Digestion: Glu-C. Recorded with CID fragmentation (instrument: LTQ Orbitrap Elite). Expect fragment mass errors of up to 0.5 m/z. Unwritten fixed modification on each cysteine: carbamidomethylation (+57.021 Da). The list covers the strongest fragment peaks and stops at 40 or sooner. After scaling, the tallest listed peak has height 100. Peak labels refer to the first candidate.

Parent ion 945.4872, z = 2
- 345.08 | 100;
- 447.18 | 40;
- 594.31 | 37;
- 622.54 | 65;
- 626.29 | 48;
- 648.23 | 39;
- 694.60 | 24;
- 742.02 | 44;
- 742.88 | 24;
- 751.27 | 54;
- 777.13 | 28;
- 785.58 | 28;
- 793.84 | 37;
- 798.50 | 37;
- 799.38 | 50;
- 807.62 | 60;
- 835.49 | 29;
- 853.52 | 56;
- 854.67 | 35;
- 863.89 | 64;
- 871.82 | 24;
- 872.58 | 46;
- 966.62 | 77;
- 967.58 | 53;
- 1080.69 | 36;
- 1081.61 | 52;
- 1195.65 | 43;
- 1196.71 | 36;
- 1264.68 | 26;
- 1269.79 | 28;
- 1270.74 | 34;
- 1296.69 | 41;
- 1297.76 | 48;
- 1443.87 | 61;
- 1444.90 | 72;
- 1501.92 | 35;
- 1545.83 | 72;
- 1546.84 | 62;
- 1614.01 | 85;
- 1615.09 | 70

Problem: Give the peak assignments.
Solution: {"y4": 447.18, "y5": 594.31, "y11": 1264.68, "y14": 1545.83, "b3": 345.08, "b6": 626.29, "b8": 853.52, "b9": 966.62, "b10": 1080.69, "b11": 1195.65, "b12": 1296.69, "b13": 1443.87, "b15": 1614.01, "b15²⁺": 807.62, "b16²⁺": 871.82, "b8-H2O": 835.49, "b8 iso1": 854.67, "b9 iso1": 967.58, "b11 iso1": 1196.71, "y14 iso1": 1546.84, "b15 iso1": 1615.09}

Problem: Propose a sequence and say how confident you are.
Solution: CLAPLAKVINDTFGIEE
Reliability: confident, 99%

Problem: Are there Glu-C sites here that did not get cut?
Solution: Yes; the enzyme missed 1, after E16.

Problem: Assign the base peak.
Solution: The ion b3 accounts for m/z 345.08: the first 3 residues (CLA), charge 1+.

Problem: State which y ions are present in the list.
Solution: y4, y5, y11 and y14.